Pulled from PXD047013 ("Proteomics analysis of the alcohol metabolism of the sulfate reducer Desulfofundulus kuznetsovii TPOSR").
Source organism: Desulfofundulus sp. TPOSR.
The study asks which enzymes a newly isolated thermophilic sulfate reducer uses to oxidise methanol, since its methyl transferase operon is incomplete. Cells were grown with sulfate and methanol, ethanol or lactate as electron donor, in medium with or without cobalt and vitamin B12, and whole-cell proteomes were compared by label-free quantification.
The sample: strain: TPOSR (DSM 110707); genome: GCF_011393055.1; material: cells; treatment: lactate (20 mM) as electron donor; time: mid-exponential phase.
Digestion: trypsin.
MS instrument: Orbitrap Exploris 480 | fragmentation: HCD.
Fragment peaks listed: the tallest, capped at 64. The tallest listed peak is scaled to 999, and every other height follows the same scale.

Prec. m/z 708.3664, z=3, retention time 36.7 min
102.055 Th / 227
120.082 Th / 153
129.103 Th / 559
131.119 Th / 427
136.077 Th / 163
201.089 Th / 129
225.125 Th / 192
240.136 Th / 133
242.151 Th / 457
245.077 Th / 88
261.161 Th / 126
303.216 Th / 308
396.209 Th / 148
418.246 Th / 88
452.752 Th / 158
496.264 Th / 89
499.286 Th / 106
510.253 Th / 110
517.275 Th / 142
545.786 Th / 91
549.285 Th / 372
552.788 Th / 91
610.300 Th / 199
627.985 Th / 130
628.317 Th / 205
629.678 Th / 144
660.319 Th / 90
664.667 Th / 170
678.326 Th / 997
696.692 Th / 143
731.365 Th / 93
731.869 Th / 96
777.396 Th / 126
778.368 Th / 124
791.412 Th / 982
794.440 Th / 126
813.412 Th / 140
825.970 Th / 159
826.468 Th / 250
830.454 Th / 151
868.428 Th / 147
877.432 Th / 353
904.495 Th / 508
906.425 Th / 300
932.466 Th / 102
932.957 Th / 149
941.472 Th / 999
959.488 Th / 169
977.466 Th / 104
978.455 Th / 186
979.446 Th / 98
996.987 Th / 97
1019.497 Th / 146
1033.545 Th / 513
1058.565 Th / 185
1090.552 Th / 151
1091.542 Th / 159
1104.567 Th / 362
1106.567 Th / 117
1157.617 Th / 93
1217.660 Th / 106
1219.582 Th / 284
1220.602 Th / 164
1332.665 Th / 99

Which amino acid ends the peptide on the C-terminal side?
Lysine, symbol K.

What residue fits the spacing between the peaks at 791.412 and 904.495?
With a residue mass of 113.084, leucine or isoleucine (L/I) matches the gap of 113.083.

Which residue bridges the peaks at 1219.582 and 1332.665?
The peaks are 113.083 apart, matching leucine or isoleucine (L/I) with residue mass 113.084.

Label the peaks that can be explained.
303.216  y2
418.246  y3
549.285  y4
678.326  y5
791.412  y6
396.209  y6(2+)
904.495  y7
452.752  y7(2+)
1033.545  y8
517.275  y8(2+)
1104.567  y9
552.788  y9(2+)
1217.660  y10
731.365  y12(2+)
877.432  y14(2+)
941.472  y15(2+)
627.985  y15(3+)
242.151  b2
499.286  b4
777.396  b6
906.425  b7
1019.497  b8
510.253  b8(2+)
1090.552  b9
545.786  b9(2+)
1219.582  b10
610.300  b10(2+)
1332.665  b11
129.103  y1-H2O
660.319  y5-H2O
868.428  y14-H2O(2+)
932.466  y15-H2O(2+)
932.957  y15-NH3(2+)
996.987  y16-NH3(2+)
225.125  b2-NH3
201.089  int(AE)
245.077  int(DE)
102.055  E immonium
136.077  Y immonium
628.317  y15(3+) iso1
731.869  y12(2+) iso1

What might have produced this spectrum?
LQKEYDELAELLEMDRK (confident)